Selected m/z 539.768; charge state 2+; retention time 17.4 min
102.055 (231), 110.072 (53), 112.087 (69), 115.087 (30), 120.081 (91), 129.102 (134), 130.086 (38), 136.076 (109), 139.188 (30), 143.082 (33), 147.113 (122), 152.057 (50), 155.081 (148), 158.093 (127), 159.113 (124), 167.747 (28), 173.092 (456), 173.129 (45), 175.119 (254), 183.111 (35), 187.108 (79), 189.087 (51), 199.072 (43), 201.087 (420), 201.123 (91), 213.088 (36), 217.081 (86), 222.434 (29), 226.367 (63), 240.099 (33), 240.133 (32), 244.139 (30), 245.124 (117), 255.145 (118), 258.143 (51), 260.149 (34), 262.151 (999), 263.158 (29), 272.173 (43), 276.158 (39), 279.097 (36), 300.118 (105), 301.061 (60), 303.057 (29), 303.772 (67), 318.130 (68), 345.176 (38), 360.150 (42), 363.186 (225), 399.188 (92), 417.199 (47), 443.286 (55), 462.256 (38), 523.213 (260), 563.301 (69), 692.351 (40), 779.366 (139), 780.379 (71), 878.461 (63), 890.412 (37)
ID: AEVSETVSEK
Match confidence: 99%
Molecular formula: C44H75N11O20; Theoretical neutral mass: 1077.5190 Da; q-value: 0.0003; Organism: Drosophila melanogaster; Order taken from the database: A1-E2
What each peak is: imm. E 102.055, y1-18 129.102, y1-17 130.086, y1 147.113, a2 173.092, b2 201.087, y2-18 258.143, y2 276.158, internal-SET-18 300.118, internal-SET 318.130, y3-18 345.176, y3 363.186, internal-VSET 417.199, y4 462.256, y5 563.301, y6 692.351, y7 779.366, y8 878.461

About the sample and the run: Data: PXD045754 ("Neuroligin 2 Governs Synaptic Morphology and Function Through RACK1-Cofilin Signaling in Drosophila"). Species of origin: Drosophila melanogaster. The sample: extract: affinity pull-down. Enzyme used for proteolysis: trypsin. The peptide ions were fragmented by HCD; the mass spectrometer was Q Exactive.